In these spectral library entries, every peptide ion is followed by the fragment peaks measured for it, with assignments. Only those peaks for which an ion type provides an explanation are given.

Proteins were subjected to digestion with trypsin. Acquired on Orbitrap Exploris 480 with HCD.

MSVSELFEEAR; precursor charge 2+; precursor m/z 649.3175
1166.574:26.2 y10
1079.541:25.4 y9
980.475:100.0 y8
962.459:4.8 y8-H2O
893.441:27.9 y7
764.397:41.5 y6
651.315:46.8 y5
516.212:4.2 b5-H2O
504.242:14.9 y4
387.171:3.6 b4-H2O
375.201:7.9 y3
330.167:5.8 internal SEL
318.150:4.0 b3
300.140:22.7 b3-H2O
246.159:9.8 y2
219.081:26.2 b2
217.083:5.6 internal SE
201.070:19.1 b2-H2O
191.086:17.2 a2
187.110:10.0 internal SV
175.120:9.6 y1
159.114:8.2 internal SV-CO
120.081:16.8 imm(F)
104.053:30.1 imm(M)
Match confidence: 0.90

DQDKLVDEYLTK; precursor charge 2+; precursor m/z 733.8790
1223.658:38.7 y10
1219.583:12.6 b10
1108.632:23.0 y9
1106.509:30.9 b9
980.534:100.0 y8
962.519:9.7 y8-H2O
943.441:30.6 b8
867.450:99.7 y7
814.400:22.3 b7
768.380:54.9 y6
725.364:40.5 prec-NH3²⁺
724.873:26.8 prec-H2O²⁺
699.370:26.5 b6
682.348:7.2 b6-NH3
681.355:7.3 b6-H2O
676.363:22.0 y11²⁺
667.848:31.7 y11-NH3²⁺
667.354:22.8 y11-H2O²⁺
653.353:34.3 y5
612.332:24.3 y10²⁺
600.301:42.4 b5
583.279:9.0 b5-NH3
582.295:20.8 b5-H2O
572.307:7.4 a5
554.820:22.0 y9²⁺
524.310:24.6 y4
521.224:7.1 internal DEYL
487.219:18.1 b4
472.223:8.5 b8²⁺
408.143:7.1 internal DEY
361.247:26.5 y3
359.122:31.6 b3
342.096:11.4 b3-NH3
248.162:77.8 y2
244.131:32.1 internal DK
244.094:41.9 b2
230.151:15.4 y2-H2O
227.067:14.0 b2-NH3
226.085:7.2 b2-H2O
147.114:42.5 y1
136.076:53.4 imm(Y)
130.087:14.5 y1-NH3
129.103:68.2 y1-H2O
Match confidence: 0.99

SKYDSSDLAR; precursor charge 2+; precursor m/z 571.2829
926.427:100.0 y8
909.412:3.5 y8-NH3
763.361:39.4 y7
648.335:23.1 y6
562.766:9.3 prec-NH3²⁺
562.274:11.2 prec-H2O²⁺
561.308:3.9 y5
527.762:9.9 y9²⁺
519.250:4.0 y9-NH3²⁺
494.224:2.6 b4
379.201:7.1 b3
361.189:4.5 b3-H2O
359.242:9.3 y3
246.158:2.0 y2
216.135:28.0 b2
199.109:2.7 b2-NH3
198.125:6.8 b2-H2O
175.120:7.8 y1
Match confidence: 0.99

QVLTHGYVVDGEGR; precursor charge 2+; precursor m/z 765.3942
1302.654:13.6 y12
1298.633:1.3 b12
1281.625:1.6 b12-NH3
1189.567:19.8 y11
1112.573:2.7 b10
1095.553:6.1 b10-NH3
1094.565:3.0 b10-H2O
1088.515:26.5 y10
980.523:1.7 b9-NH3
951.457:52.2 y9
898.489:1.2 b8
894.438:10.5 y8
881.453:3.6 b8-NH3
799.414:1.7 b7
782.392:3.3 b7-NH3
756.882:100.0 prec-NH3²⁺
756.388:55.5 prec-H2O²⁺
731.370:11.7 y7
701.363:4.1 y13²⁺
651.829:14.3 y12²⁺
636.344:1.4 b6
632.303:9.8 y6
619.323:3.7 b6-NH3
595.286:12.2 y11²⁺
579.327:3.3 b5
562.302:5.4 b5-NH3
561.318:4.6 b5-H2O
551.333:1.7 a5
544.762:25.7 y10²⁺
533.233:7.3 y5
442.269:3.0 b4
425.245:2.5 b4-NH3
424.255:3.1 b4-H2O
418.207:29.4 y4
352.199:1.3 internal LTH
341.220:5.7 b3
324.193:3.1 b3-NH3
323.209:4.5 b3-H2O
239.115:2.6 internal TH
232.142:9.3 y2
228.135:12.4 b2
215.139:1.5 internal LT
215.115:1.3 y2-NH3
210.125:4.8 b2-H2O
200.140:12.4 a2
195.089:1.2 internal HG
175.120:1.9 y1
110.072:9.5 imm(H)
Match confidence: 0.99

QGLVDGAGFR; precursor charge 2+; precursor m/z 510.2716
891.474:16.6 y9
834.450:19.1 y8
721.366:47.3 y7
703.359:3.1 y7-H2O
680.338:2.4 b8-H2O
622.297:100.0 y6
604.287:5.2 y6-H2O
507.270:70.0 y5
501.264:74.3 prec-H2O²⁺
495.259:9.2 b5-H2O
450.250:6.0 y4
381.218:3.5 b4-NH3
380.229:6.8 b4-H2O
379.212:10.0 y3
362.184:2.2 y3-NH3
305.164:2.9 y2-NH3
299.173:18.7 b3
282.146:9.5 b3-NH3
281.163:6.8 b3-H2O
215.105:3.3 internal VD
186.088:14.8 b2
175.120:7.1 y1
169.062:3.0 b2-NH3
168.078:16.0 b2-H2O
158.094:6.3 a2
129.066:1.9 internal GA
120.082:4.0 imm(F)
101.072:9.3 a1
Match confidence: 0.99

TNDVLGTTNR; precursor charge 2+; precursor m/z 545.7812
989.517:2.4 y9
875.464:40.6 y8
858.431:1.5 y8-NH3
857.454:1.4 y8-H2O
760.435:25.6 y7
742.419:1.0 y7-H2O
661.366:100.0 y6
644.339:3.3 y6-NH3
643.358:4.0 y6-H2O
548.282:85.8 y5
531.260:3.5 y5-NH3
530.272:3.9 y5-H2O
525.269:1.2 b5-H2O
491.261:7.2 y4
430.196:10.2 b4
413.167:4.2 b4-NH3
412.186:2.1 b4-H2O
402.201:9.7 a4
390.212:4.2 y3
331.127:62.3 b3
329.147:3.9 internal NDV
314.100:8.7 b3-NH3
313.116:4.8 b3-H2O
289.164:1.6 y2
272.137:1.1 y2-NH3
230.079:5.5 internal ND
216.099:19.2 b2
215.104:2.4 internal DV
199.073:3.5 b2-NH3
198.089:2.0 b2-H2O
188.104:3.1 a2
187.109:3.0 internal DV-CO
175.120:4.1 y1
Match confidence: 0.99